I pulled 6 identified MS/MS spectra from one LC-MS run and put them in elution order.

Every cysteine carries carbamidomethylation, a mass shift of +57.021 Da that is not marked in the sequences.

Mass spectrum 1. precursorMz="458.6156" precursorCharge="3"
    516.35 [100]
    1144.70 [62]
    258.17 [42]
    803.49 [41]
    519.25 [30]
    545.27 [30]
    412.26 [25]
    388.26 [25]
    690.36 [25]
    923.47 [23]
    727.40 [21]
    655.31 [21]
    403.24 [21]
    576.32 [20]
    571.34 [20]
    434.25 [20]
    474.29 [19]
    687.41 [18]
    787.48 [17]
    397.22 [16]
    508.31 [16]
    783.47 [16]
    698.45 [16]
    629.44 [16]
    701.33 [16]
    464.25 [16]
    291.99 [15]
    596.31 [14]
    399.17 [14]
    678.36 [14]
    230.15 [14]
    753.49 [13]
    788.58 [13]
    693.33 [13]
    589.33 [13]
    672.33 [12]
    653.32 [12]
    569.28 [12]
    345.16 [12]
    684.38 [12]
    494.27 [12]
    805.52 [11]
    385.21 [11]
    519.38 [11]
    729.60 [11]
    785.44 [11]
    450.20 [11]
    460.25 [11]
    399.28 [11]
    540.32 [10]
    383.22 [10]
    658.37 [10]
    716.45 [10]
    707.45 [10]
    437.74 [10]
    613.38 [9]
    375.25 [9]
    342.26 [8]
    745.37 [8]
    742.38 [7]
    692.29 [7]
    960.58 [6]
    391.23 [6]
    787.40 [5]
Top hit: TKDILSSLGAIKK (highly likely, 90%)
Calculated monoisotopic mass: 1372.8290 Da
Labelled peaks:
y5	516.35
y11	1144.70
y8	803.49
b7-H2O	727.40
b5	571.34
y7-H2O	698.45
y6	629.44
b2	230.15
b6	658.37

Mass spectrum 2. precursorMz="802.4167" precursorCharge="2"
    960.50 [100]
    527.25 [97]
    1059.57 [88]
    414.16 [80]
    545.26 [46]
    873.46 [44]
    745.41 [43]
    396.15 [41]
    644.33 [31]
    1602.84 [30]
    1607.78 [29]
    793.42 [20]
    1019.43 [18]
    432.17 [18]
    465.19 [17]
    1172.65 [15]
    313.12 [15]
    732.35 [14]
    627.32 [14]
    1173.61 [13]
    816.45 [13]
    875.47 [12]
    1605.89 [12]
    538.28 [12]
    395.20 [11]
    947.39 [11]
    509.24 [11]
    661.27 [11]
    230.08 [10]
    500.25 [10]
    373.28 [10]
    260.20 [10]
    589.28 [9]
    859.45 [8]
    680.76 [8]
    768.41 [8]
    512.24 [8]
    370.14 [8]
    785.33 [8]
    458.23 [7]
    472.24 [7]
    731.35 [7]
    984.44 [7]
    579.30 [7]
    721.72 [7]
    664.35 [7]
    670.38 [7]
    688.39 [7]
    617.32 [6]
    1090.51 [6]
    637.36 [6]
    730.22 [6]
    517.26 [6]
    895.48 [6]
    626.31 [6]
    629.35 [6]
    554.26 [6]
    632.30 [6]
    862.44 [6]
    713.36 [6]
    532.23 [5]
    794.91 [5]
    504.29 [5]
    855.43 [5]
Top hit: DNTTIVSGAGEADIIK (almost certain, 99%)
Calculated monoisotopic mass: 1602.8101 Da
Labelled peaks:
y10	960.50
b5-H2O	527.25
y11	1059.57
b4-H2O	414.16
b5	545.26
y9	873.46
y7	745.41
b6	644.33
b4	432.17
y12	1172.65
b3-H2O	313.12
y8	816.45
b2	230.08
y3	373.28
y2	260.20
y10-NH3^2	472.24
b7	731.35
y6-H2O	670.38
y6	688.39
y13^2	637.36
a5	517.26
b6-H2O	626.31
b7-H2O	713.36

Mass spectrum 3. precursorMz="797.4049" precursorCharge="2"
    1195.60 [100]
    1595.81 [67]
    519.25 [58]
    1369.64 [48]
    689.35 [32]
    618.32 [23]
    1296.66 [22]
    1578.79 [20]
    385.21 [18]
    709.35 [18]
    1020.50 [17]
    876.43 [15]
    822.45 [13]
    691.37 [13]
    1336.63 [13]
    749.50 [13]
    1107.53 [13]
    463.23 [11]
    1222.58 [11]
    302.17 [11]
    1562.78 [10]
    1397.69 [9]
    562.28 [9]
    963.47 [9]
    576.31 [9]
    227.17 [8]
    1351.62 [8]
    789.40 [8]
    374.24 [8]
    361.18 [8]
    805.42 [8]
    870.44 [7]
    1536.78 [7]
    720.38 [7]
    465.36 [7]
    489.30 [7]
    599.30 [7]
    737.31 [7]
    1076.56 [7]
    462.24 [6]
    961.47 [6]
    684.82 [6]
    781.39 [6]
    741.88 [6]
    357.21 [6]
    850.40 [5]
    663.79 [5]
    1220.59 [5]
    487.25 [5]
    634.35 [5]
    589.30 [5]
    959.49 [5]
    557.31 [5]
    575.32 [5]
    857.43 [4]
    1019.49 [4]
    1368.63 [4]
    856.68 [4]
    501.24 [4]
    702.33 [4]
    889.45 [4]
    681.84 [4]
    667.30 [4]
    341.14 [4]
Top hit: LLFNSGSWAVGTEGR (almost certain, 99%)
Calculated monoisotopic mass: 1592.7947 Da
Labelled peaks:
y5	519.25
y7	689.35
y6	618.32
b2	227.17
b3	374.24
y3	361.18
y4	462.24
y12	1220.59
b5-H2O	557.31
b5	575.32
y8-H2O	857.43
y10	1019.49
y5-H2O	501.24

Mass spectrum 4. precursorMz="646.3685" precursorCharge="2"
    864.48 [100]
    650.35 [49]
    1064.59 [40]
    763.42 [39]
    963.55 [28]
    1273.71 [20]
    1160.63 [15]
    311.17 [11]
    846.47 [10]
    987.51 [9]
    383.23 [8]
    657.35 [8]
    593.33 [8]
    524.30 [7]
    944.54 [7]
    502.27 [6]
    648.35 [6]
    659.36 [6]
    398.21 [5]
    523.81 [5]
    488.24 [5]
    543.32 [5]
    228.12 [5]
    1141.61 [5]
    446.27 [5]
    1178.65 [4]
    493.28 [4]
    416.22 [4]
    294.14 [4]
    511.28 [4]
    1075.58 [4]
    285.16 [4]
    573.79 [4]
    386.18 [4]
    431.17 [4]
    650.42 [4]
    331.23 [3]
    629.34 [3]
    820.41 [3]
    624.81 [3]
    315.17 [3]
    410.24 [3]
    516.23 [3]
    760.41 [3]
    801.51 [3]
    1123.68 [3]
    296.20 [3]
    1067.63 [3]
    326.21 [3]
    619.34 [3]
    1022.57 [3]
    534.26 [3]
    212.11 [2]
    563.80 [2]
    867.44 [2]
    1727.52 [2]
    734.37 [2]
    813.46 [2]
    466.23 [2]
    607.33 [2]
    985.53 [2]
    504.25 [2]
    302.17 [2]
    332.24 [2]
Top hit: INTVTLGFDLAK (almost certain, 99%)
Calculated monoisotopic mass: 1290.7184 Da
Labelled peaks:
y8	864.48
y6	650.35
y10	1064.59
y7	763.42
y9	963.55
y11-H2O	1160.63
b3-H2O	311.17
b8	846.47
y5	593.33
y10-H2O^2	523.81
y4	446.27
y11	1178.65
b5-H2O	511.28
y3	331.23
internal-NTV	315.17
b4-H2O	410.24

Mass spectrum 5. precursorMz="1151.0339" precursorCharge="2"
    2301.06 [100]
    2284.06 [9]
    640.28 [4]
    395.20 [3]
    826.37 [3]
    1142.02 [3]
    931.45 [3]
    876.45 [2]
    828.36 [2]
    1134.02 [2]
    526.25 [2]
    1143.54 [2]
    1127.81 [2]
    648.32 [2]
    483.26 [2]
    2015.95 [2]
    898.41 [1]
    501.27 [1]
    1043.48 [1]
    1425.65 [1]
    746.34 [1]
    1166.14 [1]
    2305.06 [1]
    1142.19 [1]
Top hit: QSATLFDLGNDEIAWNMGYR (highly likely, 90%)
Calculated monoisotopic mass: 2300.0532 Da
Labelled peaks:
parent	2301.06
y5	640.28
y3	395.20
y6	826.37
parent-H2O^2	1142.02
b8	876.45
y4	526.25
b6	648.32
b5-H2O	483.26
b5	501.27
y18^2	1043.48
y12	1425.65
b7-NH3	746.34

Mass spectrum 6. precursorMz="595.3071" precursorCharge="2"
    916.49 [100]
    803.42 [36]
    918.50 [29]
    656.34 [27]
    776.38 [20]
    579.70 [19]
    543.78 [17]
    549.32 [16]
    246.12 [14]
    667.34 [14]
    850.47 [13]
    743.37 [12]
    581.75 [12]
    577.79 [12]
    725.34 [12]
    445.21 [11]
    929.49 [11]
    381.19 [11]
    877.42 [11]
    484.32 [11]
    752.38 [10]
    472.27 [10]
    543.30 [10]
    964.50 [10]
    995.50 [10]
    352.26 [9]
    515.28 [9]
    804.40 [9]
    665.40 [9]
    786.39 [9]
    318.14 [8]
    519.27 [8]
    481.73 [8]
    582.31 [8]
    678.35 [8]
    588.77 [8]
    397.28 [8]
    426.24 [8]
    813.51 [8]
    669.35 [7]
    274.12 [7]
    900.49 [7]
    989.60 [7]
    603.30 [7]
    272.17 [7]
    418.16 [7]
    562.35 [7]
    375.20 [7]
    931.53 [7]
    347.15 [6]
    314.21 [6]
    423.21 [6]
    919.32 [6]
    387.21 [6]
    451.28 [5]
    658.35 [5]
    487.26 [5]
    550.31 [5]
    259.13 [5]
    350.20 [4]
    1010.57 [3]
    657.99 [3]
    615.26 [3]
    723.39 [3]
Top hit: SWLFNFFTK (highly likely, 90%)
Calculated monoisotopic mass: 1188.5968 Da
Labelled peaks:
y7	916.49
y6	803.42
y5	656.34
a2	246.12
y6-NH3	786.39
b2	274.12
internal-LFN	375.20
b3	387.21

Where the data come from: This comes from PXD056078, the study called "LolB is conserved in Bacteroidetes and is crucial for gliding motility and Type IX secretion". The origin of the sample is Flavobacterium johnsoniae. Proteolysis was carried out with trypsin. MS used: timsTOF Pro.